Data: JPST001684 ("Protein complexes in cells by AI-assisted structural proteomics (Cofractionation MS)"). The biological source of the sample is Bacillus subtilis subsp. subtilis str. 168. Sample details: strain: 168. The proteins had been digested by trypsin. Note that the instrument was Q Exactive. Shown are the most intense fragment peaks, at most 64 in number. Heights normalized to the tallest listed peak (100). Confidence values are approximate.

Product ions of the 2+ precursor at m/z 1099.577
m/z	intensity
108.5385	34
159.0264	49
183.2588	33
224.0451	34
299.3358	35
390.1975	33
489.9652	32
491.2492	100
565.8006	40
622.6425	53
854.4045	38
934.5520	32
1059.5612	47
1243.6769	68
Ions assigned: 390.20 = y(3) | 491.25 = y(4) | 1059.56 = b(10) | 565.80 = b(11)++ | 1243.68 = b(12)
Sequence: RFLEGAGLSQAITYSLTNEK
Estimated confidence: good
Formula: C97H156N26O32; From protein: Phenylalanine--tRNA ligase beta subunit (pheT, P17922); Organism: Bacillus subtilis; Residues the ladder does not order: R1-Q10, T13-L16, N18-K20